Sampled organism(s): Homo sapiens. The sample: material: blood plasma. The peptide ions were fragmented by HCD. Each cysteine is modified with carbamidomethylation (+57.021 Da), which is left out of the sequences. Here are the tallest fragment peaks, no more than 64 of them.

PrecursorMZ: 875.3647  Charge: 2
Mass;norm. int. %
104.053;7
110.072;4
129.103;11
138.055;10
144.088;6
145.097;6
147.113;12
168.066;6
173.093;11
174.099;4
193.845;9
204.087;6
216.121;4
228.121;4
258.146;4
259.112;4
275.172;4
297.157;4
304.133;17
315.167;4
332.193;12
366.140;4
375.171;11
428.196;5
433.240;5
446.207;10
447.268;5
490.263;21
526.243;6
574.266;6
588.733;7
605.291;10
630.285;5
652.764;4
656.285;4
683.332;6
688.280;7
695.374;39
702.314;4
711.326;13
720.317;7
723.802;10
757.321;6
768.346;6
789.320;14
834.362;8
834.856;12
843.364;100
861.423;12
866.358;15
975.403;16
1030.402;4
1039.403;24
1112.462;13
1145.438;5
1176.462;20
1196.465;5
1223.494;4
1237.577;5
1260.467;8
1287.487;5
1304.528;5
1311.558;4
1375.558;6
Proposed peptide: TAMAAQHGM[Oxidation]DDDGTGQK, probability 99%
PTMs: oxidation on M9
Chemical formula: C67H108N22O29S2
Precursor mass error: +3.1 ppm
Cleavages seen: 14 of 16
Protein: Gelsolin (GSN, P06396)
Protein positions: 431-447
Neutral mass: 1748.715 Da
Fragment matches: 104.053 is Imm-M | 110.072 is Imm-H | 129.103 is y1-H2O | 145.097 is a2 | 147.113 is y1 | 173.093 is b2 | 258.146 is y2-NH3 | 275.172 is y2 | 304.133 is b3 | 315.167 is y3-NH3 | 332.193 is y3 | 375.171 is b4 | 428.196 is b5-H2O | 433.240 is y4 | 446.207 is b5 | 490.263 is y5 | 574.266 is b6 | 588.733 is y11++ | 605.291 is y6 | 652.764 is y12++ | 656.285 is y13-CH4SO++ | 683.332 is a7 | 688.280 is y13++ | 711.326 is b7 | 720.317 is y7 | 723.802 is y14++ | 757.321 is y15-CH4SO++ | 768.346 is b8 | 789.320 is y15++ | 843.364 is parent-CH4SO++ | 866.358 is parent-H2O++ | 975.403 is y10-CH4SO | 1030.402 is b10 | 1039.403 is y10 | 1112.462 is y11-CH4SO | 1145.438 is b11 | 1176.462 is y11 | 1196.465 is b12-CH4SO | 1260.467 is b12 | 1287.487 is y12-NH3 | 1304.528 is y12 | 1311.558 is y13-CH4SO | 1375.558 is y13